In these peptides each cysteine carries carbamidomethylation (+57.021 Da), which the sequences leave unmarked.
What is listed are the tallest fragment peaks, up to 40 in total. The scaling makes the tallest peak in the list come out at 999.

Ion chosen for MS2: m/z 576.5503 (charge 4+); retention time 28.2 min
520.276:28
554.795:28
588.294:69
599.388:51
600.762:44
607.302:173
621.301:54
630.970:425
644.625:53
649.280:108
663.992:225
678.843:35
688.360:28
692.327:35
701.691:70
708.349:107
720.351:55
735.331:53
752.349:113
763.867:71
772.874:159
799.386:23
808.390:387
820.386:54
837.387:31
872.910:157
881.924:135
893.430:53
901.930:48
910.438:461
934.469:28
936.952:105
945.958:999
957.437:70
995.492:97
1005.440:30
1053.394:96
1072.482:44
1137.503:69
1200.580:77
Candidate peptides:
1) SIIVAGFAESKKDHGNEMIEK (confidence 99%)
Calculated monoisotopic mass: 2302.1627 Da; Matched intensity: 81%; Backbone bonds with an ion: 14 of 20; Protein: Peptidyl-prolyl cis-trans isomerase CYP38, chloroplastic (CYP38, Q9SSA5); Residues: 159-179; Species: Arabidopsis thaliana; Measured neutral mass: 2302.172 Da
Assigned peaks: y4 520.28 | y20++++ 554.80 | y15+++ 588.29 | y16+++ 607.30 | y17+++ 630.97 | y18+++ 663.99 | y19+++ 701.69 | y12++ 708.35 | y13-H2O++ 763.87 | y13++ 772.87 | y14-H2O++ 799.39 | y14++ 808.39 | y7 820.39 | y15-H2O++ 872.91 | y15++ 881.92 | y16-NH3++ 901.93 | y16++ 910.44 | y17-H2O++ 936.95 | y17++ 945.96 | y8 957.44 | y18++ 995.49 | y9 1072.48 | y10 1200.58

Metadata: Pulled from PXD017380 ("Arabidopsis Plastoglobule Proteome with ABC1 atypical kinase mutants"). Derived from Arabidopsis thaliana. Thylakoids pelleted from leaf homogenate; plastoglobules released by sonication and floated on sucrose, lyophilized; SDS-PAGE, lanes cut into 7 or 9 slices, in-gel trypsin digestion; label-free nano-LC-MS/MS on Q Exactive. Recorded for this sample: strain: Col-0; time: 2.5 weeks growth; medium: soil, 16 hour photoperiod. The proteins underwent trypsin digestion. Instrument | Q Exactive.